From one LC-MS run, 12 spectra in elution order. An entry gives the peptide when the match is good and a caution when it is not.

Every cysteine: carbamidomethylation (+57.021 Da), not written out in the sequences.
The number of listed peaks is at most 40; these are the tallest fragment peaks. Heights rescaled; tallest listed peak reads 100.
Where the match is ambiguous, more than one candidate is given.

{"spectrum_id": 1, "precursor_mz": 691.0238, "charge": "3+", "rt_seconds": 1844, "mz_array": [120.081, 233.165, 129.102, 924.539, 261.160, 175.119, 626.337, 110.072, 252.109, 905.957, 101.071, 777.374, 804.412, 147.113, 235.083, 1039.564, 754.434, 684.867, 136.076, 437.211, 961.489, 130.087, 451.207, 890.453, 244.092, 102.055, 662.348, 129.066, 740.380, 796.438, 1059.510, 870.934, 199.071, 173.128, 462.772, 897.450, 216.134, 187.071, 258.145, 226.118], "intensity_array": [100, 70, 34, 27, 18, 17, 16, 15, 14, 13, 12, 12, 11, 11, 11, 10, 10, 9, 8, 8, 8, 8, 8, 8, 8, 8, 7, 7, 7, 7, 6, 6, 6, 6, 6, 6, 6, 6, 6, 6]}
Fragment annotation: 101.071: imm Q, 102.055: imm E, 110.072: imm H, 120.081: imm F, 129.102: y1-H2O, 130.087: y1-NH3, 147.113: y1, 187.071: internal AD, 233.165: a2, 244.092: internal DQ, 258.145: y2-H2O, 261.160: b2, 462.772: y8(2+), 626.337: y5, 684.867: y12(2+), 740.380: y13-NH3(2+), 754.434: y6, 804.412: y14-NH3(2+), 897.450: y16-NH3(2+), 905.957: y16(2+), 924.539: y8, 1039.564: y9
Best hit: FLADQQSEIDGLKGRHEK
Probability: 90%
Protein's organism: Homo sapiens

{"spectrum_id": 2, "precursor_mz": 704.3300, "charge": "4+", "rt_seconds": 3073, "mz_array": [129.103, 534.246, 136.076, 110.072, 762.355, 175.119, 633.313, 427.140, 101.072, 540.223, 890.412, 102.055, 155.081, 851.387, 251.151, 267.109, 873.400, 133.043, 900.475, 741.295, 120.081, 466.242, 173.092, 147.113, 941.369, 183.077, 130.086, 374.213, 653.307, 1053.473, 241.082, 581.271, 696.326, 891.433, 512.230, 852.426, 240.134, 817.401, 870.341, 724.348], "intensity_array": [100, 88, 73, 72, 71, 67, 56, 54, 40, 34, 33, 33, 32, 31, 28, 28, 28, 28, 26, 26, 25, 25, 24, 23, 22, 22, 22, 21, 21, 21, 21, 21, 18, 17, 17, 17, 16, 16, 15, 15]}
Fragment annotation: 101.072: imm Q, 102.055: imm E, 110.072: imm H, 133.043: a1, 136.076: imm Y, 175.119: y1, 251.151: internal HL, 267.109: internal EH, 374.213: y3, 427.140: b3, 512.230: a4, 534.246: y4, 540.223: b4, 633.313: y5, 653.307: b5, 696.326: b12(2+), 724.348: b6, 762.355: y6, 873.400: y7-NH3, 890.412: y7, 1053.473: y8
Best hit: CEHLLASAKDEHLQ[+0.9840]QYQEVCAQR
Probability: 40%
Could also be: CEHLLASAKDEHLQQ[+0.9840]YQEVCAQR (40%); CEHLLASAKDEHLQQYQEVCAQR via the M+1 peak (15%)
Protein's organism: Homo sapiens

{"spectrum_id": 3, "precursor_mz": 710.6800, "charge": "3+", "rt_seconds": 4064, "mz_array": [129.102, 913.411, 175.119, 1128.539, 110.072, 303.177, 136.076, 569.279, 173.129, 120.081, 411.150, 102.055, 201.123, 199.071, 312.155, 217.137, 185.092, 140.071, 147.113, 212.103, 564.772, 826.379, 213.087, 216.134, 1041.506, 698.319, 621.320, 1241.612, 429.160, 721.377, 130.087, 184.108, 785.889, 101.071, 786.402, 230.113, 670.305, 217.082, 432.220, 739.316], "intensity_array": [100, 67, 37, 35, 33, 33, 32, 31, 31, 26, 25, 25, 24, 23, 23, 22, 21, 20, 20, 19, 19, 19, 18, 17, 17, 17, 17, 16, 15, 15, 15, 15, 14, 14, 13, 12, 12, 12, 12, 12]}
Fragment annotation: 101.071: a1, 102.055: imm E, 110.072: imm H, 173.129: internal SL-CO, 175.119: y1, 199.071: internal ES-H2O, 201.123: internal SL, 212.103: b2-H2O, 213.087: b2-NH3, 216.134: internal SK, 217.082: internal ES, 230.113: b2, 303.177: y2, 429.160: b4-NH3, 432.220: y3, 564.772: y9(2+), 569.279: y4, 621.320: y10(2+), 670.305: b6-H2O, 698.319: y5, 721.377: y12(2+), 785.889: y13(2+), 826.379: y6, 913.411: y7, 1041.506: y8, 1128.539: y9, 1241.612: y10
Best hit: QTESLESLLSKSQEHEQR via the M+1 peak
Probability: 60%
Could also be: Q[+0.9840]TESLESLLSKSQEHEQR (30%)
Protein's organism: Homo sapiens

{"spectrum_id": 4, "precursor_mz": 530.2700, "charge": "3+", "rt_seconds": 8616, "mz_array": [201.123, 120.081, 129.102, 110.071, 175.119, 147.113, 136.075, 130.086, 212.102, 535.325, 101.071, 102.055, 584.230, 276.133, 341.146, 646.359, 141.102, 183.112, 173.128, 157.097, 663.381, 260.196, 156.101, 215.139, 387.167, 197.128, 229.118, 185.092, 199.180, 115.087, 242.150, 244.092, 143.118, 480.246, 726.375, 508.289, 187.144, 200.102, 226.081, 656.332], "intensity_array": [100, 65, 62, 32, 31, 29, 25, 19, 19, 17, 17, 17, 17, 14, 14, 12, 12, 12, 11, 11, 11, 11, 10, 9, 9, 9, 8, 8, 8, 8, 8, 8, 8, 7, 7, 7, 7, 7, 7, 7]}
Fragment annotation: 101.071: imm Q, 102.055: imm E, 120.081: imm F, 129.102: y1-H2O, 130.086: y1-NH3, 147.113: y1, 201.123: a2, 229.118: b2, 260.196: y2, 341.146: internal PNE, 535.325: y4, 584.230: internal PNENE, 646.359: y5-NH3, 663.381: y5
Best hit: DIPNENELQFQIK via the M+1 peak
Probability: 35%
Could also be: DIPNEN[+0.9840]ELQFQIK (30%); DIPN[+0.9840]ENELQFQIK (25%)
Protein's organism: Homo sapiens

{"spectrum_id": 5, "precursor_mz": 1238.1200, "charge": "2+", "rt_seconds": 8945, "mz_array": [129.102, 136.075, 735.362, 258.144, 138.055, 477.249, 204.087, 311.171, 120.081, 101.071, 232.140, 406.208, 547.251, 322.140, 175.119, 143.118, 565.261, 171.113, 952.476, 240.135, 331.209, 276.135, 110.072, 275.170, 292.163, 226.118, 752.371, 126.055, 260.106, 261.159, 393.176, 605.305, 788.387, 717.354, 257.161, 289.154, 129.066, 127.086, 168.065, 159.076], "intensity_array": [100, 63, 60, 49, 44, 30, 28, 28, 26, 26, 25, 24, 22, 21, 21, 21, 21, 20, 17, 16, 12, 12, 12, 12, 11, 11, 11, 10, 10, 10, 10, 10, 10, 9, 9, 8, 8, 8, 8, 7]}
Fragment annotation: 101.071: imm Q, 120.081: imm F, 129.102: y1-H2O, 136.075: imm Y, 143.118: a2, 159.076: internal TG, 171.113: b2, 257.161: y2-H2O, 258.144: y2-NH3, 260.106: internal MQ, 261.159: internal LF, 275.170: y2, 276.135: internal FQ, 292.163: internal YK, 311.171: b4-H2O, 322.140: internal TGY, 406.208: y3, 477.249: y4, 547.251: internal PYTGQ, 605.305: y5, 717.354: b7-H2O, 735.362: b7, 752.371: y6, 952.476: y8
Best hit: AVTGYKDPYTGQQISLFQAMQK via the M+1 peak
Probability: 60%
Could also be: AVTGYKDPYTGQ[+0.9840]QISLFQAMQK (15%); AVTGYKDPYTGQQ[+0.9840]ISLFQAMQK (15%)
Protein's organism: Homo sapiens

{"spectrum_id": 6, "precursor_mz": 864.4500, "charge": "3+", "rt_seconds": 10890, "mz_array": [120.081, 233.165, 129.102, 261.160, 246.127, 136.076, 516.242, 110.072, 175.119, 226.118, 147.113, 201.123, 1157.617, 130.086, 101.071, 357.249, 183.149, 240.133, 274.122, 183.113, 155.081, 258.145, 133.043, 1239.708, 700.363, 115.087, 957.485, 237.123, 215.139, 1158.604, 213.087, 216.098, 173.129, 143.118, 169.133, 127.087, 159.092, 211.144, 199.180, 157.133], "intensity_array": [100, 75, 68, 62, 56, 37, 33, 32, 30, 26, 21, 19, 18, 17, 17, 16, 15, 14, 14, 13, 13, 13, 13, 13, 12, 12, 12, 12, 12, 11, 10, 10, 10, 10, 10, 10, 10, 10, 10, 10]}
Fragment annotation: 101.071: imm Q, 120.081: imm F, 133.043: imm C(cam), 175.119: y1, 233.165: a2, 240.133: internal GSL-H2O, 258.145: internal GSL, 261.160: b2, 516.242: y4, 700.363: y6, 1157.617: y10
Best hit: FIILSQEGSLCSVSIEKALPEDR
Probability: 90%
Protein's organism: Homo sapiens

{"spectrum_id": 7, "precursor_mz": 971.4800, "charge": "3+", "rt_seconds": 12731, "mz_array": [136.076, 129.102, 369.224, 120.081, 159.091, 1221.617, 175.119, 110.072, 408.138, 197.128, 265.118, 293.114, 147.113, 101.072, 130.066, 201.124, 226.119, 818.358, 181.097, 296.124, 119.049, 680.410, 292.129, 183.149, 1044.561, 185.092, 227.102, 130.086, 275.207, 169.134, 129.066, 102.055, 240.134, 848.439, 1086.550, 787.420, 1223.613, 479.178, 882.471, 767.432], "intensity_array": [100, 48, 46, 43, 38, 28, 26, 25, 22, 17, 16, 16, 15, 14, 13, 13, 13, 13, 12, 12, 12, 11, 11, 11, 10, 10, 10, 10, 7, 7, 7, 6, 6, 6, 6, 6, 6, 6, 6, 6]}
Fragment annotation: 101.072: imm Q, 102.055: imm E, 110.072: imm H, 120.081: imm F, 159.091: imm W, 175.119: y1, 240.134: b3-H2O, 369.224: y3, 680.410: y6, 848.439: b8, 882.471: y8, 1044.561: b10
Best hit: TGVPIGHWPVPESFWPDQN[+0.9840]SPTLPPR
Probability: 65%
Could also be: TGVPIGHWPVPESFWPDQNSPTLPPR via the M+1 peak (25%); something else (10%)
Protein's organism: Homo sapiens

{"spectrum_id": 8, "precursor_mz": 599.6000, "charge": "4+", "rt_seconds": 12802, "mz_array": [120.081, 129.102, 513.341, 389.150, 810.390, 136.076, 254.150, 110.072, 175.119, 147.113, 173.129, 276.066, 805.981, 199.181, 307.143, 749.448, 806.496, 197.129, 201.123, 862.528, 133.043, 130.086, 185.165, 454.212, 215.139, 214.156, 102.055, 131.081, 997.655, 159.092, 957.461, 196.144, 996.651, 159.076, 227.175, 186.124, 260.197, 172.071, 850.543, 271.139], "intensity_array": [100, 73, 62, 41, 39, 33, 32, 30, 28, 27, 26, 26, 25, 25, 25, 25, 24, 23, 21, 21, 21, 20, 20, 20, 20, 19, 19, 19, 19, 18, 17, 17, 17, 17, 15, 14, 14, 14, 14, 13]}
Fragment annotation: 102.055: imm E, 129.102: y1-H2O, 130.086: y1-NH3, 131.081: a2, 133.043: imm C(cam), 147.113: y1, 159.076: b2, 254.150: b3-H2O, 260.197: y2, 271.139: internal NGV, 389.150: internal LCD, 513.341: y5, 749.448: y13(2+), 805.981: y14(2+), 862.528: y15(2+), 996.651: y9, 997.655: y9+i
Best hit: ASLENGVLLCDLINKLKPGVIK via the M+1 peak
Probability: 70%
Could also be: ASLEN[+0.9840]GVLLCDLINKLKPGVIK (20%)
Protein's organism: Homo sapiens

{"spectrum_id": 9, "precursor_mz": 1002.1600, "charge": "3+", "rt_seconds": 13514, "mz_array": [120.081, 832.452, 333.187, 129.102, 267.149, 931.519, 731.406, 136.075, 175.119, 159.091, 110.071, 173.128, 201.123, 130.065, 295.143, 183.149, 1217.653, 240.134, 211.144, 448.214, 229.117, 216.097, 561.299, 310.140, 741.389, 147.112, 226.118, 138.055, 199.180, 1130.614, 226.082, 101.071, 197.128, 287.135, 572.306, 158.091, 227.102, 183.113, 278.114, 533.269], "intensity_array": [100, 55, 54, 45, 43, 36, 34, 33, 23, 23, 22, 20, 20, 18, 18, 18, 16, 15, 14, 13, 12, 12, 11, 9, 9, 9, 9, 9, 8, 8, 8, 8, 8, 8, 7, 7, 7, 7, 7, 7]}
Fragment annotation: 101.071: imm Q, 120.081: imm F, 136.075: imm Y, 158.091: y1-NH3, 159.091: imm W, 173.128: internal SL-CO, 175.119: y1, 183.113: internal SL-H2O, 201.123: internal SL, 216.097: y4-NH3(2+), 229.117: internal ID, 267.149: a2, 278.114: internal YN, 287.135: internal SQA, 295.143: b2, 333.187: y3, 448.214: y4, 561.299: y5, 731.406: y7, 832.452: y8, 931.519: y9, 1130.614: y11, 1217.653: y12
Best hit: FFEN[+0.9840]YNQSLEKWSLSQAVTGLIDTGR
Probability: 35%
Could also be: FFENYN[+0.9840]QSLEKWSLSQAVTGLIDTGR (30%); FFENYNQ[+0.9840]SLEKWSLSQAVTGLIDTGR (20%); something else (15%)
Protein's organism: Homo sapiens

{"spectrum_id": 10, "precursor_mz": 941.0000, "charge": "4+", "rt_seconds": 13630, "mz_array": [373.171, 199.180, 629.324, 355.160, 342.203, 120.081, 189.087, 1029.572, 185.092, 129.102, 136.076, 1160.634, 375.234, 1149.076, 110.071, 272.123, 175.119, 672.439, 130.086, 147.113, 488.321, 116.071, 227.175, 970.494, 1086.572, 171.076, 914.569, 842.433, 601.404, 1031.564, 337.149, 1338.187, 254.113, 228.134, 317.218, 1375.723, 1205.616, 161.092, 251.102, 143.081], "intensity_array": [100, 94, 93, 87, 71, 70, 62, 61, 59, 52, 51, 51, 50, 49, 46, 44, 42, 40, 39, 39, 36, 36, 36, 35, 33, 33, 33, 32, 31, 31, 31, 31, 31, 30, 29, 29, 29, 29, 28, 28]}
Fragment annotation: 110.071: imm H, 120.081: imm F, 129.102: y1-H2O, 130.086: y1-NH3, 136.076: imm Y, 147.113: y1, 161.092: a2, 171.076: b2-H2O, 189.087: b2, 272.123: b3-H2O, 317.218: y3, 373.171: b4-H2O, 1149.076: y20(2+), 1205.616: y21(2+), 1338.187: y24(2+)
Best hit: STTTIGLVQALGAHLYQNVFACVRQPSQGPTFGIK via the M+1 peak
Probability: 60%
Could also be: something else (40%)

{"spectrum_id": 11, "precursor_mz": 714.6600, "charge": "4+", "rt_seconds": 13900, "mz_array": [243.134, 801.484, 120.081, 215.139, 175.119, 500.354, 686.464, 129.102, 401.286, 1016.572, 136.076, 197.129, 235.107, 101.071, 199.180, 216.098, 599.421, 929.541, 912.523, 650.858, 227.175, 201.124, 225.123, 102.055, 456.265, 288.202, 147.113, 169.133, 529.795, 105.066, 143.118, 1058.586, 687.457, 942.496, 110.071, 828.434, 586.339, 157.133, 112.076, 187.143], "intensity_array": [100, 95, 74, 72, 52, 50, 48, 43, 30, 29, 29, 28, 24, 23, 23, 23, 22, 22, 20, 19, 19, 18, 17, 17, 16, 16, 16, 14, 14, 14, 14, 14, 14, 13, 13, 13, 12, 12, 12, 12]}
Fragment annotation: 101.071: imm Q, 102.055: a1, 120.081: imm F, 169.133: internal PV-CO, 175.119: y1, 197.129: internal PV, 199.180: internal LL-CO, 201.124: internal IS, 215.139: a2, 216.098: internal SQ, 225.123: b2-H2O, 227.175: internal LL, 243.134: b2, 288.202: y2, 401.286: y3, 456.265: y8-H2O(2+), 500.354: y4, 586.339: b10(2+), 599.421: y5, 650.858: b11(2+), 801.484: y7, 929.541: y8, 942.496: y17-NH3(2+), 1016.572: y9
Best hit: ELLPVKKFESEILEAISQN[+0.9840]SVVIIR
Probability: 98%
Protein's organism: Homo sapiens

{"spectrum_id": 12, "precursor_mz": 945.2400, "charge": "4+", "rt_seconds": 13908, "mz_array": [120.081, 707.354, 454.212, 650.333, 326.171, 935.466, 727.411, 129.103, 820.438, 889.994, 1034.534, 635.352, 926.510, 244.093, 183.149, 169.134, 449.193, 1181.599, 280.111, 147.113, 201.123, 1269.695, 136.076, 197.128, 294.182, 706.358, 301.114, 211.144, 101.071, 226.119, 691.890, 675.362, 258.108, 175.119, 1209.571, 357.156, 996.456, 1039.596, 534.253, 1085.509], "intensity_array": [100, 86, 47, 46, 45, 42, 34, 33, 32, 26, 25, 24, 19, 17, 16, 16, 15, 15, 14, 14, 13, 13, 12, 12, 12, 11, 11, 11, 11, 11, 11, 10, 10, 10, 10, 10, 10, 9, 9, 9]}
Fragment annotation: 101.071: imm Q, 120.081: imm F, 129.103: y1-H2O, 147.113: y1, 169.134: internal PV-CO, 183.149: internal LP-CO, 197.128: internal PV, 211.144: internal LP, 244.093: internal DQ, 258.108: internal QE, 294.182: y2, 301.114: internal GGAD, 326.171: internal PLD, 357.156: internal PVC, 454.212: y3, 635.352: b11(2+), 650.333: y5, 691.890: b12(2+), 707.354: y6, 727.411: b13(2+), 820.438: y7, 889.994: b16(2+), 935.466: y8, 1034.534: y9, 1181.599: y10, 1269.695: b11
Best hit: TNKPSRLPFLDIAPLDIGGADQEFFVDIGPVCFK via the M+1 peak
Probability: 90%
Protein's organism: Homo sapiens

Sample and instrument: The sample was taken from Homo sapiens. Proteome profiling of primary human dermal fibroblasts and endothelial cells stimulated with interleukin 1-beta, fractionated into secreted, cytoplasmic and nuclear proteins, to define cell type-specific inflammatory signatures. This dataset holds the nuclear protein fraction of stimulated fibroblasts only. Conditions of this sample: material: fibroblast cells; treatment: interleukin 1-beta; extract: nuclear protein fraction; method: data-dependent LC-MS/MS, Q Exactive, label-free. Protease used: trypsin. These are HCD spectra.